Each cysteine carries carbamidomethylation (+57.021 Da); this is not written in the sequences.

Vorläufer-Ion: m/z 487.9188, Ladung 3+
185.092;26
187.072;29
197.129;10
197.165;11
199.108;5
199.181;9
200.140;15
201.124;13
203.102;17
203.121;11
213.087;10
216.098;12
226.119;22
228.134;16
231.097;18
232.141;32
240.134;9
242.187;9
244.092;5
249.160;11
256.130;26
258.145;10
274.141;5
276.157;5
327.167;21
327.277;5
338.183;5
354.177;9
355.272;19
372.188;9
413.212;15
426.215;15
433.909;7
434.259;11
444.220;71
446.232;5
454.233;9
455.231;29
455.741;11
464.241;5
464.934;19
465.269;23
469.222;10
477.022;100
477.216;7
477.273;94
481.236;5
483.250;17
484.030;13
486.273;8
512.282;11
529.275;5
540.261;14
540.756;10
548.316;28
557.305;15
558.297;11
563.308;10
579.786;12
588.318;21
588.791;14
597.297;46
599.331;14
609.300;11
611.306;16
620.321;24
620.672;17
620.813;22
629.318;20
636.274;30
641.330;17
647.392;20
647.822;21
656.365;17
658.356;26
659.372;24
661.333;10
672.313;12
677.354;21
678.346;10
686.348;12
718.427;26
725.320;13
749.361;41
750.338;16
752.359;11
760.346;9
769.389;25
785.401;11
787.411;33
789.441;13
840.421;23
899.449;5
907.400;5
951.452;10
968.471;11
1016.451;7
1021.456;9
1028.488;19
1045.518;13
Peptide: KIIEN[+0.9840]GENEKTVS (85%)
Modifications: deamidation on N5
Molecular formula: C61H104N16O25
Calculated mass: 1460.7359 Da
Share of listed intensity explained: 12%
Cleavages seen: 8 of 12
Species: Homo sapiens
Observed mass: 1460.735 Da
Fragment ions: [(434.259, "y(4)"), (563.308, "y(5)"), (677.354, "y(6)"), (242.187, "b(2)"), (355.272, "b(3)"), (599.331, "b(5)"), (656.365, "b(6)"), (785.401, "b(7)"), (899.449, "b(8)"), (1028.488, "b(9)"), (629.318, "b(11)^2"), (620.321, "b(11)-18^2"), (620.813, "b(11)-17^2"), (327.277, "a(3)")]

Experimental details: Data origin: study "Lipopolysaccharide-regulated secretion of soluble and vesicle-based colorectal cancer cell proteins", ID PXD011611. In terms of species, the sample is from Homo sapiens. Recorded for this sample: health: colorectal cancer. The protease used was trypsin. MS/MS on Q Exactive, fragmentation by HCD.